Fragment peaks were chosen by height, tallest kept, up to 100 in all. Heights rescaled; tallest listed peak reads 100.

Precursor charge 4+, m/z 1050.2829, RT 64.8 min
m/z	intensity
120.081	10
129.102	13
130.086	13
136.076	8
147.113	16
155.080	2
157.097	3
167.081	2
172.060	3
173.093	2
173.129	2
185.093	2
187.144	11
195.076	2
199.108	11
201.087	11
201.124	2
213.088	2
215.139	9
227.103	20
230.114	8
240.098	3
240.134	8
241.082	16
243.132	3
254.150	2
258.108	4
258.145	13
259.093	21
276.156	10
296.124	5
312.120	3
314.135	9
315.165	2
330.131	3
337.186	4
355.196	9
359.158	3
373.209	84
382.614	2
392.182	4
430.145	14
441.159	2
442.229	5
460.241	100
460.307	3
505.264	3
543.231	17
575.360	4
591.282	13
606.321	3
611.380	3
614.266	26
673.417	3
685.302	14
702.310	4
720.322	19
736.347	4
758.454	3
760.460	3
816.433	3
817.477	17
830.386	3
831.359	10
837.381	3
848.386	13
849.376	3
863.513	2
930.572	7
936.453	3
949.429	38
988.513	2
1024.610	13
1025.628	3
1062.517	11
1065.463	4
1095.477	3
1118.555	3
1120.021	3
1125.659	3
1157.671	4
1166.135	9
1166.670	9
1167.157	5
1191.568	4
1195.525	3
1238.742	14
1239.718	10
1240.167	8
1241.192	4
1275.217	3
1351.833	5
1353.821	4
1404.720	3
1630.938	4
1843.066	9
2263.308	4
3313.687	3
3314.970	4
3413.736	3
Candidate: GTEVLAVRVVTLLYDLVTEKMFAEEEAELTQEMSPEK, 85%
Molecular formula: C185H301N43O63S2
Protein: Nucleotide exchange factor SIL1 (SIL1, Q9H173)
Position in protein: 324-360
Taxon: Homo sapiens
Precursor neutral mass: 4197.102 Da
Residues whose order the peaks leave open: G1-V10, Y14-M21, F22-A23, E24-A27
Ions assigned: imm. F (120.081), y1-H2O (129.102), y1-NH3 (130.086), imm. Y (136.076), y1 (147.113), int SP-CO (157.097), int SP-H2O (167.081), int AE-CO (173.093), int VT-CO (173.129), int SP (185.093), int TL-CO (187.144), int PE-CO (199.108), int AE (201.087), int VT (201.124), int TL (215.139), int PE (227.103), int TQ (230.114), int QE-H2O (240.098), int EE-H2O (241.082), int EL (243.132), int QE (258.108), y2-H2O (258.145), int EE (259.093), y2 (276.156), int SPE-H2O (296.124), int AEE-H2O (312.120), int SPE (314.135), int AEE (330.131), y3-H2O (355.196), int TQE (359.158), y3 (373.209), int LYD (392.182), y4-H2O (442.229), y4 (460.241), int LLYD (505.264), y5 (591.282), y6-H2O (702.310), y6 (720.322), y7-H2O (830.386), y7-NH3 (831.359), y7 (848.386), y8 (949.429), b10 (1024.610), y9 (1062.517), b11 (1125.659), b21²⁺ (1166.135), y10 (1191.568), b12 (1238.742), b23²⁺ (1275.217), b13 (1351.833)

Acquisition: Species sampled: Homo sapiens. Proteins were digested with trypsin. The technique used to fragment the peptides was HCD.